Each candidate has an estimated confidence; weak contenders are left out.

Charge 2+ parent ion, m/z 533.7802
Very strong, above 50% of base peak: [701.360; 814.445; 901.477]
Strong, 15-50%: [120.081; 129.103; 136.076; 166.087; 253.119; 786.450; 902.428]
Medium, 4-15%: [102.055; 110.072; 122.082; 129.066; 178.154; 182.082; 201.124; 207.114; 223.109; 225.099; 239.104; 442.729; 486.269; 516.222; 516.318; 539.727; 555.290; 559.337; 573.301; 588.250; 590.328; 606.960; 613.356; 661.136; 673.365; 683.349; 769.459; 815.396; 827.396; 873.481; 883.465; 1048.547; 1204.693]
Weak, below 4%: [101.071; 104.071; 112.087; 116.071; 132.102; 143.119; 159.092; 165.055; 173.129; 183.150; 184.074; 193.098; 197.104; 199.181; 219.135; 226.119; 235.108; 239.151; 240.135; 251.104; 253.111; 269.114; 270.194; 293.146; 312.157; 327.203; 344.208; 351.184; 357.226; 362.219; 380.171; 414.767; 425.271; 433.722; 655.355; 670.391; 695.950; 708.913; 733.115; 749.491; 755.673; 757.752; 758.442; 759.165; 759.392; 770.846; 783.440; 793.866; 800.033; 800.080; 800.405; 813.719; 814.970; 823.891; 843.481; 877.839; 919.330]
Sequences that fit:
#1 RLSESQLSF	very high, 99%
Mods: none; Elemental formula: C46H75N13O16; Calculated mass: 1065.5455 Da; Precursor mass error: +0.4 ppm; Explained intensity: 55%; Bonds covered: 7 of 8; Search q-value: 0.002; From protein: RNA-binding protein 14 (RBM14, Q96PK6); Species: Homo sapiens; Precursor neutral mass: 1065.546 Da; Order not shown by the fragments: R1-L2
Fragment annotation: b6 = 701.36, b7 = 814.45, b8 = 901.48, a7 = 786.45, y2 = 253.12, y1 = 166.09, immonium F = 120.08, b5 = 573.30, b6-H2O = 683.35, b4 = 486.27, b8-H2O = 883.47, a8 = 873.48, b5-H2O = 555.29, a6 = 673.37, int LS = 201.12, immonium E = 102.06, b8-NH3++ = 442.73, y2-H2O = 235.11, int LS-CO = 173.13, immonium Q = 101.07, b6++ = 351.18, b3 = 357.23, immonium R-NH3 = 112.09, b2 = 270.19

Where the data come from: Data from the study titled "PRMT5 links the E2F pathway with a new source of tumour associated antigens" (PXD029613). Sample: Homo sapiens. Sample details: strain: HCT116; material: colon cancer cells. No protease digestion was performed before the peptides were measured. Acquisition was done on Orbitrap Fusion Lumos.